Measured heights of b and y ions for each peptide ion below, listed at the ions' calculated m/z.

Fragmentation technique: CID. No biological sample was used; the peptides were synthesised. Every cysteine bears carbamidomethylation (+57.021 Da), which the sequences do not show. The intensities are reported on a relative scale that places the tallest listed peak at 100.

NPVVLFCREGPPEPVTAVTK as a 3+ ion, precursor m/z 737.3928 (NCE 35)
212.1030 2 b2
248.1605 1 y2
311.1714 10 b3
358.2211 1 y7 2+
410.2398 15 b4
493.7657 2 b8 2+
519.3137 23 y5
523.3239 12 b5
548.3058 6 y11 2+
558.2869 5 b9 2+
586.7977 15 b10 2+
635.3240 5 b11 2+
670.3923 7 b6
683.8505 5 b12 2+
690.8777 5 y13 2+
715.4349 13 y7
770.8931 32 y14 2+
830.4229 2 b7
844.4775 84 y8
846.4323 3 b15 2+
896.9562 3 b16 2+
900.9693 100 y16 2+
932.4747 2 b17 2+
941.5302 14 y9
950.5035 100 y17 2+
982.0089 3 b18 2+
986.5240 3 b8
1000.0377 9 y18 2+
1032.5327 2 b19 2+
1038.5830 9 y10
1048.5641 2 y19 2+
1095.6045 2 y11
1115.5667 4 b9
1172.5881 14 b10
1224.6471 1 y12

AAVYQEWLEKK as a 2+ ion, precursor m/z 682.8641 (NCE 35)
242.1499 15 b3
275.2078 28 y2
404.2504 14 y3
405.2133 8 b4
517.3344 24 y4
533.2719 5 b5
562.2928 85 y8 2+
609.8113 2 b10 2+
611.8270 100 y9 2+
647.3455 37 y10 2+
662.3144 14 b6
703.4138 51 y5
832.4564 68 y6
848.3937 15 b7
960.5149 70 y7
961.4778 43 b8
1090.5204 33 b9
1123.5782 92 y8
1218.6154 5 b10
1222.6466 16 y9

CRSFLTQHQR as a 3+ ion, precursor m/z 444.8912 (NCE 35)
159.0732 13 b2 2+
175.1190 35 y1
220.6219 35 y3 2+
276.1234 30 b4 2+
303.1775 70 y2
317.1390 13 b2
332.6654 13 b5 2+
335.1750 52 y5 2+
383.1892 43 b6 2+
391.7170 22 y6 2+
404.1711 13 b3
440.2365 87 y3
508.7672 13 y8 2+
515.7480 26 b8 2+
551.2395 100 b4
568.2950 87 y4
579.7773 30 b9 2+
664.3235 83 b5
669.3427 52 y5
765.3712 22 b6
893.4298 22 b7